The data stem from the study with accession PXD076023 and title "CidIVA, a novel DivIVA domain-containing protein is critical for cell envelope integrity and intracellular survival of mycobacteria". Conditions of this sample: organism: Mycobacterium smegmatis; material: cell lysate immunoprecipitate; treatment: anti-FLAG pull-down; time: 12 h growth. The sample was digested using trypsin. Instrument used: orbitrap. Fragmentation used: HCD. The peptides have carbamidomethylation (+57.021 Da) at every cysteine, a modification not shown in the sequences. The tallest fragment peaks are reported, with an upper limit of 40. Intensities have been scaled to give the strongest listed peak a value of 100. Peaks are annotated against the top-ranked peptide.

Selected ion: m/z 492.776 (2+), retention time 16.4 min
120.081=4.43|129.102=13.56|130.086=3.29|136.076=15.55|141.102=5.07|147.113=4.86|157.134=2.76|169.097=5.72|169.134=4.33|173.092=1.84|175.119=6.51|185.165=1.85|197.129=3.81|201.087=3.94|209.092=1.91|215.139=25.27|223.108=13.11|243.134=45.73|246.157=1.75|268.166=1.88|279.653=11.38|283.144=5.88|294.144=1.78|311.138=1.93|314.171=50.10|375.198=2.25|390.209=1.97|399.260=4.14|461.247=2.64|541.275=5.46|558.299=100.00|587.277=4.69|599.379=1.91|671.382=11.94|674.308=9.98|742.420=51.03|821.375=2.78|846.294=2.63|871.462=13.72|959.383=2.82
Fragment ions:
141.10 internal-PA-CO
169.10 internal-PA
173.09 internal-EA-CO
175.12 y1
201.09 internal-EA
215.14 a2
243.13 b2
279.65 y5++
314.17 b3
390.21 y3
461.25 y4
541.28 y5-NH3
558.30 y5
671.38 y6
742.42 y7
871.46 y8
Sequence: IEALPASQR
Match probability: 99%
Modifications: none | Formula: C42H73N13O14 | Precursor neutral mass: 983.537 Da